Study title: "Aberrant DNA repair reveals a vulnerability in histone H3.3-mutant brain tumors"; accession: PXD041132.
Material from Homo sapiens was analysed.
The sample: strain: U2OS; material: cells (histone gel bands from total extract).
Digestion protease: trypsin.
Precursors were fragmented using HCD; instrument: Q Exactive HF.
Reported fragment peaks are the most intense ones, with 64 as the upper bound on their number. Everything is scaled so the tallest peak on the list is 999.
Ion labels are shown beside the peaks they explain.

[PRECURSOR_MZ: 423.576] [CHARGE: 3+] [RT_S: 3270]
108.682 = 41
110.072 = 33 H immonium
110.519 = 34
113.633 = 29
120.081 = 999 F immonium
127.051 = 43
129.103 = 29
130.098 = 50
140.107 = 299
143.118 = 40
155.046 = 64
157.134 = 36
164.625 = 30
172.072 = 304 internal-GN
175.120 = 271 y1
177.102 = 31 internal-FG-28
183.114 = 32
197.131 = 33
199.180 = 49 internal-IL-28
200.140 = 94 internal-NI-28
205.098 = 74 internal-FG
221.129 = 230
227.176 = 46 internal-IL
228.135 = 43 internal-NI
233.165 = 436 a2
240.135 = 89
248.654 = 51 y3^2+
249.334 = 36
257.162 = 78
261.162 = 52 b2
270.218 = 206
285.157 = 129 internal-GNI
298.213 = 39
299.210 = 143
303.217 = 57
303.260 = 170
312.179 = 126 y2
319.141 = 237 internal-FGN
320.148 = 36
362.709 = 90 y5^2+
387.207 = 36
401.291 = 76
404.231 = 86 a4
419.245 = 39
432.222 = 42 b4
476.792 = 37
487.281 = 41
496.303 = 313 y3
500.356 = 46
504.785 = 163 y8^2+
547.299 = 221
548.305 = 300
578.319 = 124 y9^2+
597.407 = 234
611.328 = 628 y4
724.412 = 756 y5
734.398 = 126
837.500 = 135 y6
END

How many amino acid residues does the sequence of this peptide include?
Peptide length = 10 residues.

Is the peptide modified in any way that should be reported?
Yes. The peptide carries the following: propionylation on K8.

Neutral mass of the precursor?
1267.706 Da, which is the difference m/z − 1.00728 multiplied by 3.

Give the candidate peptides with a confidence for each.
LFGNILDK(prop)HR
Match probability: 90%
Alternatives: none